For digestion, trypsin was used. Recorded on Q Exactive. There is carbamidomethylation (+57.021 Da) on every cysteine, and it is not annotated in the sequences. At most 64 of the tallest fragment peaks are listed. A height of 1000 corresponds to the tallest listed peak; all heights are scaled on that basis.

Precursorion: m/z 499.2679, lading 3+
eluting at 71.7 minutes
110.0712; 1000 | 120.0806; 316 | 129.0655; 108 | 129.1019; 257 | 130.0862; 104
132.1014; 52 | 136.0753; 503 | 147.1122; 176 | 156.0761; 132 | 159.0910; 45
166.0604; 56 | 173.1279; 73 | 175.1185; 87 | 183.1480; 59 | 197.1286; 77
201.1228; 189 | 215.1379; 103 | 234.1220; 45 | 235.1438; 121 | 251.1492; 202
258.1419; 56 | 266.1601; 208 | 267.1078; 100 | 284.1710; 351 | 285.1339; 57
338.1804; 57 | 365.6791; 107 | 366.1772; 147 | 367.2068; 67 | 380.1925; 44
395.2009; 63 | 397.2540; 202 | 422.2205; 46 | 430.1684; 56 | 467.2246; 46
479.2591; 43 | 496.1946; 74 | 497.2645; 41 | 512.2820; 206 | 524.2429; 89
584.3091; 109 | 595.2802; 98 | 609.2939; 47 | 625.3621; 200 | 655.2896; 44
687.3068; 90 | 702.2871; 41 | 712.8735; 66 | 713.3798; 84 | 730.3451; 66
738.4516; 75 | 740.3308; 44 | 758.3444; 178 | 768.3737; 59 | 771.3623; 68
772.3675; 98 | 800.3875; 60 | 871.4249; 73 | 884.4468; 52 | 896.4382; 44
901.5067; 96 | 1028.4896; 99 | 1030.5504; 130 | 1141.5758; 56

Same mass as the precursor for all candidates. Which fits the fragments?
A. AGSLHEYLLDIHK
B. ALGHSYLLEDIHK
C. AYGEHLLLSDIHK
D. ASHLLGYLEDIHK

Answer: A

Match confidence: 99%
Identified fragments:
147.11: y1 +K
284.17: y2 +H
397.25: y3 +I
512.28: y4 +D
625.36: y5 +L
738.45: y6 +L
901.51: y7 +Y
1030.55: y8 +E
584.31: y9^2 +H
712.87: y12^2 +GSL
129.07: b2 +AG
595.28: b6
758.34: b7 +Y
871.42: b8 +L
129.10: y1-18
130.09: y1-17
266.16: y2-18
740.33: b7-18
730.35: a7
173.13: internal-SL-28
201.12: internal-SL
251.15: internal-LH
258.14: internal-GSL
267.11: internal-HE
338.18: internal-SLH
366.18: internal-DIH
380.19: internal-LHE
395.20: internal-GSLH
430.17: internal-HEY
467.22: internal-SLHE
479.26: internal-LDIH
110.07: immonium H
136.08: immonium Y
713.38: y12^2 isotope